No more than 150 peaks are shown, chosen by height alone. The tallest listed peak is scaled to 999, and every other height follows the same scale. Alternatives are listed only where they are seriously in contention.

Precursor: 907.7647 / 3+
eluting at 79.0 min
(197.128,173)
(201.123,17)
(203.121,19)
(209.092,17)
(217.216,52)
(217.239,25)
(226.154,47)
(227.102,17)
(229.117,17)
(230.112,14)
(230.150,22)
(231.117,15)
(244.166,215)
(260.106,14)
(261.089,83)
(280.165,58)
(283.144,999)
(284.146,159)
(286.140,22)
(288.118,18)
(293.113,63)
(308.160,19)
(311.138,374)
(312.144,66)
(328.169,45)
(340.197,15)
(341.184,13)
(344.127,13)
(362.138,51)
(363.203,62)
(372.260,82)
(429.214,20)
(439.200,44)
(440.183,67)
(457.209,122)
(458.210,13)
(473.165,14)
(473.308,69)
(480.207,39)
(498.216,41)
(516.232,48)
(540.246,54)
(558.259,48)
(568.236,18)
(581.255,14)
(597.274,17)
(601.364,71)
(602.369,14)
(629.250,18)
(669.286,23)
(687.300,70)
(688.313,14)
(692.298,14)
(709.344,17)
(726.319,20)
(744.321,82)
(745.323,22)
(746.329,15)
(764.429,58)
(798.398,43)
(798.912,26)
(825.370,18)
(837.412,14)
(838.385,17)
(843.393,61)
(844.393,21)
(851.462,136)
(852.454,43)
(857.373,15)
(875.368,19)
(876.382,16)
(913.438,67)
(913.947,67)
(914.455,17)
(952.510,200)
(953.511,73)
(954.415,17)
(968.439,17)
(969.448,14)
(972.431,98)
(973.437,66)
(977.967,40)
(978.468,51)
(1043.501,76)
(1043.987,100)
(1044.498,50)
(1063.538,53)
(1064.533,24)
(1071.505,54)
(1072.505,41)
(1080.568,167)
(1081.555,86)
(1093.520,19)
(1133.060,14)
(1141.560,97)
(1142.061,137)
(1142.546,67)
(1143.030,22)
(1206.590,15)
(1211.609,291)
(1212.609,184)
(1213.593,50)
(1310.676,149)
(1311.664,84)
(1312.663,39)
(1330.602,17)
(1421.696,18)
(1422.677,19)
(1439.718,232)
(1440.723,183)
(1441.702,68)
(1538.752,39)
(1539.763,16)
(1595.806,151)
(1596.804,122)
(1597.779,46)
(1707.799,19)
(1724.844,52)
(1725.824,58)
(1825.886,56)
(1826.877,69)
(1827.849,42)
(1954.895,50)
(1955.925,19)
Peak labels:
- y2 +PK, 244.166
- y3 +K, 372.260
- y4 +T, 473.308
- y5 +Q, 601.364
- y6 +Y, 764.429
- y7 +S, 851.462
- y8 +T, 952.510
- y9 +Q, 1080.568
- y10 +M, 1211.609
- y11 +V, 1310.676
- y12 +E, 1439.718
- y14 +GV, 1595.806
- y15 +E, 1724.844
- y16 +T, 1825.886
- y17++ +E, 977.967
- y18++ +M, 1043.501
- y20++ +PV, 1141.560
- b2 +FY, 311.138
- b3 +E, 440.183
- y2-H2O, 226.154
- y9-NH3, 1063.538
- y12-H2O, 1421.696
- y12-NH3, 1422.677
- a2, 283.144
- internal-PV, 197.128
- internal-VE-CO, 201.123
- internal-VM-CO, 203.121
- internal-EP-H2O, 209.092
- internal-EP, 227.102
- internal-VE, 229.117
- internal-QT, 230.112
- internal-TK, 230.150
- internal-VM, 231.117
- internal-MQ, 260.106
- internal-ME, 261.089
- internal-EGV, 286.140
- internal-TEG, 288.118
- internal-YE, 293.113
- internal-PVM, 328.169
- internal-MET-H2O, 344.127
- internal-MET, 362.138
- internal-EPVM, 457.209
- internal-QTSY, 480.207
- internal-PVMET, 558.259
- internal-PVMETE, 687.300
- a2 isotope, 284.146
- b2 isotope, 312.144
- internal-EPVM isotope, 458.210
- y5 isotope, 602.369
- y8 isotope, 953.511
- y17++ isotope, 978.468
- y9-NH3 isotope, 1064.533
- y20++ isotope, 1142.061
- y10 isotope, 1212.609
- y12 isotope, 1440.723
- y14 isotope, 1596.804
- y16 isotope, 1826.877
Proposed peptide: FYEPVMETEGVEVMQTSYQTKPK
How sure: secure
Mods: none; Molecular formula: C121H185N27O40S2; Precursor error: +0.3 ppm; Explained intensity: 70%; Protein match: ATP-dependent helicase/nuclease subunit A (addA, Q8DT76); Species: Streptococcus mutans; Measured neutral mass: 2720.272 Da; Order not shown by the fragments: F1-Y2, P4-V5, G10-V11, P22-K23

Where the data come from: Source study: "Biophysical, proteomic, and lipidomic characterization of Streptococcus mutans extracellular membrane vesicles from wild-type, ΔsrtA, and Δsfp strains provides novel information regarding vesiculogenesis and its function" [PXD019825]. organism=Streptococcus mutans serotype C. Sample conditions: material: cytoplasmic membrane; medium: Terleckyj defined medium; genotype: srtA deletion. Digestion was done with trypsin. Run on Q Exactive HF.